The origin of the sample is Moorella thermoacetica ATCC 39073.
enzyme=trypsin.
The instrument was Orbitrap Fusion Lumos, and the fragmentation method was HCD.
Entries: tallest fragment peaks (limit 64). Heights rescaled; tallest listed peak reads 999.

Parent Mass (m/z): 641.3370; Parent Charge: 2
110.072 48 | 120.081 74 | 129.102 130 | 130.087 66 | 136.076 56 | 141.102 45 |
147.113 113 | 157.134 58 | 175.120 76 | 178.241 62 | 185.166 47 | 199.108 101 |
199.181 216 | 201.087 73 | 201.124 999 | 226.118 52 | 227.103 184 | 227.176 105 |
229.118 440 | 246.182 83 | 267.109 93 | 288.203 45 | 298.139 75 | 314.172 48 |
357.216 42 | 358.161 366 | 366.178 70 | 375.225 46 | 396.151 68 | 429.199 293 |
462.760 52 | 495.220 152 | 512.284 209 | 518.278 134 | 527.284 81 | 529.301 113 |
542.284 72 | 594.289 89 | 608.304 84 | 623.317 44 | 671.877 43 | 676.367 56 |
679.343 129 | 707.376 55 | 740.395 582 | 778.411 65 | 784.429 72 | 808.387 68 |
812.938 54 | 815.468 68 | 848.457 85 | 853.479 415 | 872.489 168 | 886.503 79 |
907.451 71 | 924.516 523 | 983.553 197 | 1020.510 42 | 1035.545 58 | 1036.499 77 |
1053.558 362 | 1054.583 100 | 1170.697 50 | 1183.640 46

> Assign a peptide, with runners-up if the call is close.
DLEAIVEHEVK (very high, 99%)

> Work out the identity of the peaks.
147.113 -> y1 | 246.182 -> y2 | 375.225 -> y3 | 512.284 -> y4 | 740.395 -> y6 | 853.479 -> y7 | 924.516 -> y8 | 462.760 -> y8++ | 1053.558 -> y9 | 527.284 -> y9++ | 229.118 -> b2 | 358.161 -> b3 | 429.199 -> b4 | 542.284 -> b5 | 907.451 -> b8 | 1036.499 -> b9 | 129.102 -> y1-H2O | 130.087 -> y1-NH3 | 357.216 -> y3-H2O | 623.317 -> y5-H2O | 1035.545 -> y9-H2O | 518.278 -> y9-H2O++ | 201.124 -> a2 | 201.087 -> int EA | 267.109 -> int EH | 314.172 -> int LEA | 366.178 -> int VEH | 396.151 -> int EHE | 495.220 -> int VEHE | 110.072 -> imm(H)
Probable co-eluting peptide: LLAGPQGDGLKPVFPEGVK, 3+, precursor 641.37. Ions: 227.176 -> b2 | 529.301 -> y5 | 676.367 -> y6 | 872.489 -> y8 | 1170.697 -> y11